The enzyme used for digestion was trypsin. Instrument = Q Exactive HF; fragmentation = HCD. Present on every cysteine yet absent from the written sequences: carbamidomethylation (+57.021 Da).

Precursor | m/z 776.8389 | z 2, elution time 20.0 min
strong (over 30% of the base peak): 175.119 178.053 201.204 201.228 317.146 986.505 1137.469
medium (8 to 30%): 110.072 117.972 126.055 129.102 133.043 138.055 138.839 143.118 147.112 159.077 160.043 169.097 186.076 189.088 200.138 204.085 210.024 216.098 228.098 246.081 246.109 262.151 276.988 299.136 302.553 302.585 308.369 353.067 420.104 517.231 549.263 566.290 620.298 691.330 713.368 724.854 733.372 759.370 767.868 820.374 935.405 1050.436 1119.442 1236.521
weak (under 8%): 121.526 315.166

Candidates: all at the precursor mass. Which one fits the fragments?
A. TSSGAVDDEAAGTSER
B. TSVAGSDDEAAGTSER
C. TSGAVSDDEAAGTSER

Answer: C, TSGAVSDDEAAGTSER. A count of matched b and y ions gives 8 for A, 9 for B and 12 for C.

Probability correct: 99%
Matched peaks:
y1 175.12
b2 189.09
SGA internal 216.10
b3-H2O 228.10
b3 246.11
b4-H2O 299.14
SGAV internal 315.17
b4 317.15
y5 549.26
y6 620.30
y7 691.33
y8 820.37
y9 935.41
y10 1050.44
y11-H2O 1119.44
y11 1137.47
y12 1236.52